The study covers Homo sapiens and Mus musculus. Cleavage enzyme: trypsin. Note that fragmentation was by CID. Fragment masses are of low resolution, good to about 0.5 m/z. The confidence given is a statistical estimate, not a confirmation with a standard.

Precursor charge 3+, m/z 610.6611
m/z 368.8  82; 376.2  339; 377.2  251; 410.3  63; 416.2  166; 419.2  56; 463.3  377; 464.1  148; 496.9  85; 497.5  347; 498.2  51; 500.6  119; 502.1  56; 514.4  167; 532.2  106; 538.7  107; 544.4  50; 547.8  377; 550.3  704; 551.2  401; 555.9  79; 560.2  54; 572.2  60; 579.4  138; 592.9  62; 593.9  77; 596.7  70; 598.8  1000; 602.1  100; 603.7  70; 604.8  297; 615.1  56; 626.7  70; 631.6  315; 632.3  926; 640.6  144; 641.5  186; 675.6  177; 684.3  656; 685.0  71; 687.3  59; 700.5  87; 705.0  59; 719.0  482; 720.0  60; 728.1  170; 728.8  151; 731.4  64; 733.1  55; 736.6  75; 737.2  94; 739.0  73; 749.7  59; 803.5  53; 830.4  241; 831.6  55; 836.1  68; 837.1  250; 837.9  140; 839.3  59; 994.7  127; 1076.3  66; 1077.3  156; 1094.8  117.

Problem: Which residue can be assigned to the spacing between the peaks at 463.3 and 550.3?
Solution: Delta = 87.0; match: serine (S) (residue mass 87.0).

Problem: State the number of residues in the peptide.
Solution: Number of residues: 12.

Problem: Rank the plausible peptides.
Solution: [TMT6plex]-AEDSVVYTWSSK[TMT6plex]
ID confidence: 99%
Runners-up: nothing close

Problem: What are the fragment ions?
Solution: [(376.2, "y1+"), (463.3, "y2+"), (550.3, "y3+"), (368.8, "y4++"), (419.2, "y5++"), (500.6, "y6++"), (632.3, "b4+"), (731.4, "b5+"), (830.4, "b6+"), (416.2, "b6++"), (497.5, "b7++"), (547.8, "b8++"), (684.3, "b10++"), (728.1, "b11++"), (719.0, "b11-H2O++"), (604.8, "precursor-H2O+++"), (464.1, "y2+ 13C"), (831.6, "b6+ 13C")]

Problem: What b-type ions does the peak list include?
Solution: b4, b5, b6, b7, b8, b10 and b11.

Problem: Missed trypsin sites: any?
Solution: No missed sites.

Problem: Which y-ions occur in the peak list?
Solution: y1, y2, y3, y4, y5 and y6.

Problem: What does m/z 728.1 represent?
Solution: The peak at m/z 728.1 is the ion b11++, which here means the first 11 residues (AEDSVVYTWSS), charge 2+.